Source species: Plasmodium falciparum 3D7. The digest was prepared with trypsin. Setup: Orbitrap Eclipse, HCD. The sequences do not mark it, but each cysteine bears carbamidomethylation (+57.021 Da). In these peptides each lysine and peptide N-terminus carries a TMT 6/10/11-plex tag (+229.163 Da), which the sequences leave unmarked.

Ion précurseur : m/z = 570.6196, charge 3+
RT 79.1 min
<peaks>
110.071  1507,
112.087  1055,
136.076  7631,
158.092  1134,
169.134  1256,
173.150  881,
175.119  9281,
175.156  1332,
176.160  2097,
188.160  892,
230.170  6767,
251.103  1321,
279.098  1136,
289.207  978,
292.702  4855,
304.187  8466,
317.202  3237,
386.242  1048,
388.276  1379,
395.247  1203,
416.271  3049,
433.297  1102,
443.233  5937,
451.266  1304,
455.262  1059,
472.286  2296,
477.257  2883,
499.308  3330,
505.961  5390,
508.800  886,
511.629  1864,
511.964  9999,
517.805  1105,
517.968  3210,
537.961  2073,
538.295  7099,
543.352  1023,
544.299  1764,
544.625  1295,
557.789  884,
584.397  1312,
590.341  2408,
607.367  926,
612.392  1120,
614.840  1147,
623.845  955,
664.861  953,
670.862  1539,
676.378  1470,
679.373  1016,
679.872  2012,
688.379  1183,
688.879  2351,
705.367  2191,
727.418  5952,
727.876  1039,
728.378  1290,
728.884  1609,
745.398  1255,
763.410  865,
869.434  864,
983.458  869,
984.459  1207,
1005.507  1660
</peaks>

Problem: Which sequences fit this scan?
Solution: {"SVT[Phospho]IDYDLYRR": 0.99}

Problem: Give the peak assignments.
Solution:
m/z 175.12: y1 +R
m/z 607.37: y4 +LYR
m/z 304.19: y4++
m/z 443.23: y6++ +YD
m/z 317.20: b1 +S
m/z 416.27: b2 +V
m/z 158.09: y1-NH3
m/z 477.26: y3-NH3
m/z 590.34: y4-NH3
m/z 705.37: y5-NH3
m/z 983.46: y7-NH3
m/z 499.31: b3-H3PO4
m/z 612.39: b4-H3PO4
m/z 727.42: b5-H3PO4
m/z 1005.51: b7-H3PO4
m/z 289.21: a1
m/z 388.28: a2
m/z 537.96: precursor-H3PO4+++
m/z 251.10: internal DY-CO
m/z 279.10: internal DY
m/z 112.09: imm R-NH3
m/z 136.08: imm Y
m/z 230.17: tag ion

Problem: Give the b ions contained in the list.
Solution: b1 and b2.

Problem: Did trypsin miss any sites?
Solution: Yes, 1; the enzyme did not cut after R10.

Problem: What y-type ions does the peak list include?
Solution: y1, y4 and y6.